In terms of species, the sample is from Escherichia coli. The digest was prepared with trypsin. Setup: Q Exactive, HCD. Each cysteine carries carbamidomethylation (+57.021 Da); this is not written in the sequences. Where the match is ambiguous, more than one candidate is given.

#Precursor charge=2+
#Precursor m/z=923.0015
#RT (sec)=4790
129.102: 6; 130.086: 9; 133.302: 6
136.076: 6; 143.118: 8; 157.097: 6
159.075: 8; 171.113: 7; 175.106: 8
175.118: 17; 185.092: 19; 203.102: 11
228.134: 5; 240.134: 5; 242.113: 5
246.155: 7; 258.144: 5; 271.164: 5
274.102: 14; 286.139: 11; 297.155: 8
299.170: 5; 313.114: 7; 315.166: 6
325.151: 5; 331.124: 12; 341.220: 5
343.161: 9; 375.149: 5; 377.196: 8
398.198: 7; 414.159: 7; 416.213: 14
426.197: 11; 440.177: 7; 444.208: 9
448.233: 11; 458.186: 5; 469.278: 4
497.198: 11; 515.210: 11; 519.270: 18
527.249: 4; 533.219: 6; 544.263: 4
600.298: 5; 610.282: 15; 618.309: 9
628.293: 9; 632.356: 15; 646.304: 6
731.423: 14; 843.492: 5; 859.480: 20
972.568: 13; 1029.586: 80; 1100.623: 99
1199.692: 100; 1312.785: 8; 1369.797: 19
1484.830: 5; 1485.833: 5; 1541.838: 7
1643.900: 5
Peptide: TTTGDGIVAGLQVLAAMAR 99%
Modifications: none; Molecular formula: C78H137N23O26S; Precursor error: +3.2 ppm; Bond coverage: 17 of 18; Protein: Phosphoglucosamine mutase (glmM, Q8X9L2); Position in protein: 336-354; Taxon: Escherichia coli; Order not shown by the fragments: none
Ion assignments:
| m/z | ion |
|---|---|
| 143.118 | int. GI-CO |
| 159.075 | int. TG |
| 171.113 | int. GI |
| 175.106 | a2+ |
| 175.118 | y1+ |
| 185.092 | b2-H2O+ |
| 203.102 | b2+ |
| 228.134 | int. QV |
| 246.155 | y2+ |
| 274.102 | int. TGD |
| 286.139 | b3-H2O+ |
| 299.170 | int. GLQ |
| 331.124 | int. TGDG |
| 341.220 | int. LQV |
| 343.161 | b4-H2O+ |
| 375.149 | int. TTGD |
| 377.196 | y3+ |
| 448.233 | y4+ |
| 458.186 | b5-H2O+ |
| 515.210 | b6-H2O+ |
| 519.270 | y5+ |
| 533.219 | b6+ |
| 618.309 | a7+ |
| 628.293 | b7-H2O+ |
| 632.356 | y6+ |
| 646.304 | b7+ |
| 731.423 | y7+ |
| 859.480 | y8+ |
| 972.568 | y9+ |
| 1029.586 | y10+ |
| 1100.623 | y11+ |
| 1199.692 | y12+ |
| 1312.785 | y13+ |
| 1369.797 | y14+ |
| 1484.830 | y15+ |
| 1485.833 | y15+ M+1 |
| 1541.838 | y16+ |